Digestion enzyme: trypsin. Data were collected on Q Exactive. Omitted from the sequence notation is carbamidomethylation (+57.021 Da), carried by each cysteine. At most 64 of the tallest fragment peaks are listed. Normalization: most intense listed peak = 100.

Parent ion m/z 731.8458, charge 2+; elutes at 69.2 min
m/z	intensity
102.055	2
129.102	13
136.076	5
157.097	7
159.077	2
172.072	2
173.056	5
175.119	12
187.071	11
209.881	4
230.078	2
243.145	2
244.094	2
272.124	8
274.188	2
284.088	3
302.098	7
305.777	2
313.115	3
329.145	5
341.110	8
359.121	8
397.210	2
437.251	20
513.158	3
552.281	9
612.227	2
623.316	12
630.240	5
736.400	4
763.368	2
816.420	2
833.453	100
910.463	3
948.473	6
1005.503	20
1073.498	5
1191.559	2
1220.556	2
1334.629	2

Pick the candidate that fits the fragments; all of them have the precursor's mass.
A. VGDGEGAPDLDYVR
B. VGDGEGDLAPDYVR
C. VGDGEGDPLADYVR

VGDGEGDPLADYVR, listed as C. Tally of matched b and y ions: 10 for A, 12 for B and 14 for C.

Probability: 0.99
Fragment ions: imm. E at 102.055, a2 at 129.102, imm. Y at 136.076, b2 at 157.097, internal GE-CO at 159.077, internal GD at 173.056, y1 at 175.119, internal GE at 187.071, internal GDG at 230.078, internal GEG at 244.094, b3 at 272.124, y2 at 274.188, internal DGE-H2O at 284.088, internal DGE at 302.098, b4 at 329.145, internal GDGE at 359.121, internal DPLA at 397.210, y3 at 437.251, y4 at 552.281, b7-H2O at 612.227, y5 at 623.316, b7 at 630.240, y6 at 736.400, y7-NH3 at 816.420, y7 at 833.453, y8 at 948.473, y9 at 1005.503, y11 at 1191.559